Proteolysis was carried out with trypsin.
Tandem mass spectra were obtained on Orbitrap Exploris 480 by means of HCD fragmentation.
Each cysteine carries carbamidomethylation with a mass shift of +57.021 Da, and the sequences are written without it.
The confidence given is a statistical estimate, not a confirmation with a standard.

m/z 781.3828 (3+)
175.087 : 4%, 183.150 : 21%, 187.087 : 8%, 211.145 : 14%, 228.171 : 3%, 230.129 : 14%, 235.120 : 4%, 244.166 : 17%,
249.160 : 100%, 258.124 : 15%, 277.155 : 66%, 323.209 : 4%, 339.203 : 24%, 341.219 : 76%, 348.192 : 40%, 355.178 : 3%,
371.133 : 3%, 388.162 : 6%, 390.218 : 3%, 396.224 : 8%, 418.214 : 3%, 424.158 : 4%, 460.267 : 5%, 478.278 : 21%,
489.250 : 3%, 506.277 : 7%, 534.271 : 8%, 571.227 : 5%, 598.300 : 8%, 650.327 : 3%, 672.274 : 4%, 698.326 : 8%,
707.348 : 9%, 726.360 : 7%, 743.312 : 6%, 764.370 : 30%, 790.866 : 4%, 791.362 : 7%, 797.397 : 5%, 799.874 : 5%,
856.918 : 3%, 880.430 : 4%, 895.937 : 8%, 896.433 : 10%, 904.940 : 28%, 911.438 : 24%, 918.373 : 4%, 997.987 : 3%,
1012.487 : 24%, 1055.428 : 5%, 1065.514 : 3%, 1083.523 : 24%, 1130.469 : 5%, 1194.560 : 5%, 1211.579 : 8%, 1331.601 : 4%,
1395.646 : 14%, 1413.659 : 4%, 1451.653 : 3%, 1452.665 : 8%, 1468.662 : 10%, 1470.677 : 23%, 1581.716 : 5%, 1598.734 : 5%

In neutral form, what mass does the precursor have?
2341.127 Da; that is (m/z − 1.00728) times 3.

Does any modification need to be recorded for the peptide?
Yes. Modification entry: oxidation on W9.

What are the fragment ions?
mz,ion
183.150,int. PL-CO
211.145,int. PL
230.129,int. AW-CO
235.120,int. HP
244.166,y2
249.160,a2
258.124,int. AW
277.155,b2
323.209,y3-H2O
339.203,int. PLQ
341.219,y3
348.192,b3
355.178,int. AWP
388.162,int. QGW[+15.9949]
396.224,int. PLQG
460.267,y4-H2O
478.278,y4
506.277,a4
534.271,b4
598.300,int. PLQGW[+15.9949]
650.327,y6
698.326,y13-H2O^2+
707.348,y7
726.360,int. PLQGW[+15.9949]Q
764.370,y8
790.866,y15-H2O^2+
791.362,y15-NH3^2+
799.874,y15^2+
895.937,y17-H2O^2+
896.433,y17-NH3^2+
904.940,y17^2+
911.438,y9
997.987,y18^2+
1012.487,y10
1065.514,y11-H2O
1083.523,y11
1194.560,y12-NH3
1211.579,y12
1395.646,y13-H2O
1413.659,y13
1452.665,y14-H2O
1470.677,y14
1581.716,y15-NH3
1598.734,y15

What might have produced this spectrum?
YIAWPLQGW[+15.9949]QATFGGGDHPPK
Assignment confidence: very likely
Alternatives: none

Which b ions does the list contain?
b2, b3 and b4.

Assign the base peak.
mz=249.160; ion=a2; description=the first 2 residues (YI), charge 1+, minus CO

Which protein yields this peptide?
Glutathione S-transferase class-mu 26 kDa isozyme (P08515, Schistosoma japonicum), residues 198 to 218.

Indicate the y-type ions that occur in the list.
y2, y3, y4, y6, y7, y8, y9, y10, y11, y12, y13, y14, y15, y17 and y18.